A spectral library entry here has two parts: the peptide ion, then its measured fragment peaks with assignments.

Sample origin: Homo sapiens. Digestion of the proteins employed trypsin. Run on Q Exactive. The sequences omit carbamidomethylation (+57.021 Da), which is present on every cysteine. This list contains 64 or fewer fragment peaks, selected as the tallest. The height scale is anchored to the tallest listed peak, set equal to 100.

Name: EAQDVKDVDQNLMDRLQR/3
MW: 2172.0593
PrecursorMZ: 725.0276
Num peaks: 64
143.118 2
147.113 3
155.080 3
159.091 3
171.076 2
173.092 4 a(2)
175.118 7 y(1)
183.076 6 b(2)-H2O
185.164 11
199.179 2
200.103 4 AQ internal
213.159 2
215.139 2
243.133 2
244.092 3 QD internal
251.068 4
286.683 6 y(4)++
311.134 7 b(3)-H2O
367.100 2
419.704 7
420.214 2
426.159 8 b(4)-H2O
547.281 2
572.361 2 y(4)
587.309 31 y(9)++
612.830 2
644.819 3 y(10)++
653.659 2
713.352 3
720.699 3
727.373 9
792.399 7
807.406 2 y(13)-NH3++
817.411 4
838.401 3
842.416 2
853.426 4
859.448 2
885.476 12
895.462 2
914.459 2 y(15)-NH3++
924.975 2
932.393 2
956.487 2
978.477 2 y(16)-NH3++
987.494 6
988.510 5
989.526 4
1001.463 2
1008.474 12
1083.576 5
1152.600 29
1156.578 2 y(9)-NH3
1236.481 11
1387.708 16 y(11)
1452.236 2
1502.735 35 y(12)
1630.827 59 y(13)
1729.896 24 y(14)
1844.921 35 y(15)
1955.967 12 y(16)-NH3
2044.018 11 y(17)
2155.049 100
2177.107 27
Estimated confidence: 0.99